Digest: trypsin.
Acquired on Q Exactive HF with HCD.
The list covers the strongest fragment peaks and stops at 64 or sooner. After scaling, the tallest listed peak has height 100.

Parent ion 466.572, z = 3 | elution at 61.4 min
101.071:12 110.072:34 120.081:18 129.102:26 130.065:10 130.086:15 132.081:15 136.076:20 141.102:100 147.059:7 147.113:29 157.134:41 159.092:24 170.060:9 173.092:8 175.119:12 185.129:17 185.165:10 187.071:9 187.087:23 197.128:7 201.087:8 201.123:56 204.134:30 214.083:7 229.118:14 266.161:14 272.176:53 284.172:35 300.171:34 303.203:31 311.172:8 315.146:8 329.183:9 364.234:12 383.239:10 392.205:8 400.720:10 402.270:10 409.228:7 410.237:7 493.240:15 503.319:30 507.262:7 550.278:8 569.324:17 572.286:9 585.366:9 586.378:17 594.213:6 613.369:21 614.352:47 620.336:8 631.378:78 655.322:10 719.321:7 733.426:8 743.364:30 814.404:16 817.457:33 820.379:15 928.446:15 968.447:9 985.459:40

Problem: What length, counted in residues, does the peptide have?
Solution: 12 residues long.

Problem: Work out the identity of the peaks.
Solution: y1 +K at 147.113, y2 +H at 284.172, y3 +V at 383.239, y4 +W at 569.324, y5 +C[+71.0371] at 743.364, y6 +A at 814.404, y7 +N at 928.446, y8 +G at 985.459, y8(2+) at 493.240, b2 +IA at 185.129, y1-H2O at 129.102, y1-NH3 at 130.086, y2-H2O at 266.161, y8-NH3 at 968.447, a2 at 157.134, imm(H) at 110.072, imm(W) at 159.092

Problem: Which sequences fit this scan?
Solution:
1. IADLGNAC[+71.0371]WVHK	0.90